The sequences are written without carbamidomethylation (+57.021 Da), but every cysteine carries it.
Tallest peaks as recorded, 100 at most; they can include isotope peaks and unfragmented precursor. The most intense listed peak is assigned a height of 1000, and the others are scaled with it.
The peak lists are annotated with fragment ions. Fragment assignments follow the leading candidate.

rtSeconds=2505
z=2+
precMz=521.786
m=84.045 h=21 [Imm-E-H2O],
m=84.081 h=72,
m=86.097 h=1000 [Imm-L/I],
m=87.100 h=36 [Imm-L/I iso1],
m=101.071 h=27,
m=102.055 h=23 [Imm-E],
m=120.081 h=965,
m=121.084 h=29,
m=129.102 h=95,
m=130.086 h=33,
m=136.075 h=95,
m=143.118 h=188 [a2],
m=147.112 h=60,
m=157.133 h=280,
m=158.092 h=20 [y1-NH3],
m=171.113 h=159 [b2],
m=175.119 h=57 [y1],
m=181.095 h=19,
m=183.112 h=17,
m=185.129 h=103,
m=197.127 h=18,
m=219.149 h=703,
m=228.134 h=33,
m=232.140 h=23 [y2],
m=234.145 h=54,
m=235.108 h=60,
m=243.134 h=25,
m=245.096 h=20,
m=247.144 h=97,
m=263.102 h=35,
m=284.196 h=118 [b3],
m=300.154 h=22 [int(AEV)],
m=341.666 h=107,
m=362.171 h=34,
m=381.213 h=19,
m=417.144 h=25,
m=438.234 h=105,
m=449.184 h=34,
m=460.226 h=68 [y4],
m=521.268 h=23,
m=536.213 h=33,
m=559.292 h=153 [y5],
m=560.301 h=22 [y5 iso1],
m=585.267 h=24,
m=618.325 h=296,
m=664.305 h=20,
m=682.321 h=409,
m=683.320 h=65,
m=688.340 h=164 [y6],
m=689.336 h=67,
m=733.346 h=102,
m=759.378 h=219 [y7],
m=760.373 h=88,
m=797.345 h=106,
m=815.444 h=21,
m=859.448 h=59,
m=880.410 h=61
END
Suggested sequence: GLLAEVNNGR, probability 0.99
Chemical formula: C43H75N15O15 | Explained intensity: 34% | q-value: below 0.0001 | Observed mass: 1041.557 Da

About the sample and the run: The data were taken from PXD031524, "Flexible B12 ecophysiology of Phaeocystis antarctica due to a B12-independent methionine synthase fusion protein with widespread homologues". The sample under study is from Phaeocystis antarctica. Digestion of the proteins employed trypsin. MS instrument: Q Exactive.